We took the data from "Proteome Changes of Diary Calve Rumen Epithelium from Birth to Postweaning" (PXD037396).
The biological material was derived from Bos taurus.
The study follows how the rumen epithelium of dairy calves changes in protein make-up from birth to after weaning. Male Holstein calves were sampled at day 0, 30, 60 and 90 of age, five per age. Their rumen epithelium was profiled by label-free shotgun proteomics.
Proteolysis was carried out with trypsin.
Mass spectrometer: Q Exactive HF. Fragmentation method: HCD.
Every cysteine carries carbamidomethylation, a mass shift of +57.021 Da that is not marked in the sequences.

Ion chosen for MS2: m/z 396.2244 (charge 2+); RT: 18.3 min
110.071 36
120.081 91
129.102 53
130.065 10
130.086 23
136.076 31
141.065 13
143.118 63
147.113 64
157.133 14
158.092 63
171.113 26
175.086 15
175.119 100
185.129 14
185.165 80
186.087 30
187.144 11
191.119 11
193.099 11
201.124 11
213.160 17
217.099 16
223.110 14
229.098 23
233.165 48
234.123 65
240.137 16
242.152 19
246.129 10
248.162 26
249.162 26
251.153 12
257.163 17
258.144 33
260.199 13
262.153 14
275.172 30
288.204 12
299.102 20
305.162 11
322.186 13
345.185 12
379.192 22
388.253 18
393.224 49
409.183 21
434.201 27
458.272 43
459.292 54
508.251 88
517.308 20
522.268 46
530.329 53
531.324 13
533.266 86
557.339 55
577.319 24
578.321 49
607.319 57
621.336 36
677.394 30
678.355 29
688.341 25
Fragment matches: 147.113 = y1 +K; 275.172 = y2 +Q; 388.253 = y3 +L; 459.292 = y4 +A; 530.329 = y5 +A; 677.394 = y6 +F; 129.102 = y1-H2O; 130.086 = y1-NH3; 257.163 = y2-H2O; 258.144 = y2-NH3; 234.123 = a2; 305.162 = a3; 120.081 = imm. F
Assignment: NFAALQK, 99%
PTMs: none; Precursor mass error: +0.6 ppm; Share of listed intensity explained: 26%; Bonds covered: 6 of 6; Source protein: Clustered mitochondria protein homolog (CLUH, A0A3Q1LJJ5); Residues: 489-495; Organism: Bos taurus; Residues whose order the peaks leave open: none